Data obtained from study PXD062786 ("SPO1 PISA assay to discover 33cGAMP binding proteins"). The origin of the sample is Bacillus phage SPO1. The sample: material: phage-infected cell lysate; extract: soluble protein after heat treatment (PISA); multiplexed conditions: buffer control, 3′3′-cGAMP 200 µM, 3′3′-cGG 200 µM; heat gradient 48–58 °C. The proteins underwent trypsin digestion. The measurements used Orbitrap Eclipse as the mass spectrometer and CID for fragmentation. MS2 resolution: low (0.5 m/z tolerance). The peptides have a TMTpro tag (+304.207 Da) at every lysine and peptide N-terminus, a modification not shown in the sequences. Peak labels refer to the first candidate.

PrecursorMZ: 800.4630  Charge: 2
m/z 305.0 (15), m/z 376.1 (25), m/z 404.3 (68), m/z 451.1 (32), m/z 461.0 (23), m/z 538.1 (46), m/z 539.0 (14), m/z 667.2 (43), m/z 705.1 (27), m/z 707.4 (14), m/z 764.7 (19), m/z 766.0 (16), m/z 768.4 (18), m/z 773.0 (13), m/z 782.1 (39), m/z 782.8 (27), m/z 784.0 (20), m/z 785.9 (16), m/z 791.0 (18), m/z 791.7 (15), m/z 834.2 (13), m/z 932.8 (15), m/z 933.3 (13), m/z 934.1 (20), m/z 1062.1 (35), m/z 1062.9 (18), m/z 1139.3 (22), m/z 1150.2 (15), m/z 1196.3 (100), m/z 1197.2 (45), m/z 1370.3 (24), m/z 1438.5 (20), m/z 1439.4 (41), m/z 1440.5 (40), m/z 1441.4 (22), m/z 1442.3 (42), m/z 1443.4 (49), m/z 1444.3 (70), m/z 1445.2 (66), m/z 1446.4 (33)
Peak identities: a1 (376.1) | b1 (404.3) | y1 (451.1) | b2 (461.0) | y2 (538.1) | y2 13C (539.0) | y3 (667.2) | b4 (705.1) | y4 (766.0) | p-H2O++ (791.0) | b5 (834.2) | b6 (933.3) | y7 (1139.3) | y8 (1196.3) | y8 13C (1197.2)
Assignment: VGPFEVESK [0.99]
PTMs: only the fixed ones; Matched intensity: 42%; Bond coverage: 7 of 8